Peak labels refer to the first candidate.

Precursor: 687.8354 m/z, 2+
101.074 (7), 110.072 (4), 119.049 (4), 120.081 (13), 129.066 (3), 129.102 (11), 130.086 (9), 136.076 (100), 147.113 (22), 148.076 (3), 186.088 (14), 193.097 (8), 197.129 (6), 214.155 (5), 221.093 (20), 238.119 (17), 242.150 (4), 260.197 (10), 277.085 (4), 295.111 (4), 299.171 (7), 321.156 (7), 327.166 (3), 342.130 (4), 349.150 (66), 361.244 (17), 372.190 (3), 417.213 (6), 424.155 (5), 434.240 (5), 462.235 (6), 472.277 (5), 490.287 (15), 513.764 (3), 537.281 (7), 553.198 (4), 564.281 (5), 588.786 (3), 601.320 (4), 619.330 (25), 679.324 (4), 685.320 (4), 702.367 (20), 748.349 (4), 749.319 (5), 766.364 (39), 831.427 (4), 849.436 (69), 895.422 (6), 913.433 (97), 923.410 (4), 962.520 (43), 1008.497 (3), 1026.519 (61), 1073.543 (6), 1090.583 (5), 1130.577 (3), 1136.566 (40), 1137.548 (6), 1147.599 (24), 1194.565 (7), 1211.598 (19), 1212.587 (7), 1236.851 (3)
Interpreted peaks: imm(F) (120.081), y1-H2O (129.102), y1-NH3 (130.086), imm(Y) (136.076), y1 (147.113), int(GQ) (186.088), a2 (193.097), int(QL-CO) (214.155), b2 (221.093), int(QL) (242.150), y2 (260.197), int(M[+15.9949]E) (277.085), int(FM[+15.9949]) (295.111), int(GQL) (299.171), a3 (321.156), b3 (349.150), y3 (361.244), int(FM[+15.9949]E) (424.155), a4 (434.240), b4 (462.235), y4-H2O (472.277), y4 (490.287), y8²⁺ (513.764), int(FM[+15.9949]EE) (553.198), y5-H2O (601.320), y5 (619.330), prec-NH3²⁺ (679.324), y6-CH4SO (702.367), y6-H2O (748.349), y6 (766.364), y7-CH4SO (849.436), y7-H2O (895.422), y7 (913.433), y8-CH4SO (962.520), y8 (1026.519), y9-CH4SO (1090.583), y9-H2O (1136.566), y9-NH3 (1137.548), y10-CH4SO (1147.599), y10-NH3 (1194.565), y10 (1211.598)
Candidates, best first:
  YGQLFM[+15.9949]EETLK - 0.99
Elemental formula: C62H95N13O20S | Calculated monoisotopic mass: 1373.6537 Da | Intensity explained: 88% | Bond coverage: 10 of 10 | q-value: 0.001 | Measured neutral mass: 1373.656 Da

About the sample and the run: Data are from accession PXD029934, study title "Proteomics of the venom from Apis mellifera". Derived from Apis mellifera. The sample: material: crude venom. Digestion of the proteins employed trypsin. Spectrometer: Q Exactive HF-X.